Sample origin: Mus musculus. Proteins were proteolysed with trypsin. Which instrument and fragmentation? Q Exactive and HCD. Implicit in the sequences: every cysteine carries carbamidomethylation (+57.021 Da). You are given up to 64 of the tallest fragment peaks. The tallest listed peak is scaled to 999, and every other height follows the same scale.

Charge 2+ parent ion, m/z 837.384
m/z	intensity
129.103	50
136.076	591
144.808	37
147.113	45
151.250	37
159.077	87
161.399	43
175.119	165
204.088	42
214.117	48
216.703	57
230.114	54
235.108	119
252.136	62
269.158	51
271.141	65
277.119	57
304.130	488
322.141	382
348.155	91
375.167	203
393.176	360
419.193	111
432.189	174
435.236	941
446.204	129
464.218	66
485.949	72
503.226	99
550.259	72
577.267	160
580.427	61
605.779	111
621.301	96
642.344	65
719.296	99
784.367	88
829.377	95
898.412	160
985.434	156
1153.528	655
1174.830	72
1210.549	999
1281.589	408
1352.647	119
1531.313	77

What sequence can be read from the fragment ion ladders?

With a charge of 2+, the precursor at m/z 837.384 amounts to 1672.753 Da as a neutral molecule.

We read the y series from the C-terminus, starting from water plus a proton (19.018):
y1 175.119: +156.101 = R
y3 435.236: +260.117 = a gap consistent with L/I + M(+15.99), or P + Y
y4 550.259: +115.023 = D
y5 621.301: +71.042 = A
y6 784.367: +163.066 = Y
y7 898.412: +114.045 = N
y8 985.434: +87.022 = S
y10 1153.528: +168.094 = a gap consistent with A + P
y11 1210.549: +57.021 = G
y12 1281.589: +71.040 = A
Between the last y ion and the whole peptide (MH+): 392.17 = a gap, not read here

b-ion series, N-terminus onward, starting at 1.007 (a proton):
b2 159.077: +158.070 = a gap consistent with A + S, or G + T
b3 322.141: +163.064 = Y
b4 393.176: +71.035 = A
b5 464.218: +71.042 = A

That gives {158.070}YAAG{168.094}SNYAD{260.117}R; these steps do not settle the rest.

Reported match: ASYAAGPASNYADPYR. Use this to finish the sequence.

158.070 Da is AS, whose residues add up to 158.069.
168.094 Da is PA, whose residues add up to 168.090.
260.117 Da is PY, whose residues add up to 260.116.
The peptide's calculated mass is 1672.748 Da.

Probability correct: 99%
Peak identities:
y11	1210.549
y3	435.236
y10	1153.528
Imm-Y	136.076
b3-H2O	304.130
y12	1281.589
b3	322.141
b4	393.176
b4-H2O	375.167
y1	175.119
y7	898.412
y10++	577.267
y8	985.434
b5-H2O	446.204
int(YA)	235.108
y11++	605.779
b6-H2O	503.226
y5	621.301
y6	784.367
b2	159.077
y4	550.259
b5	464.218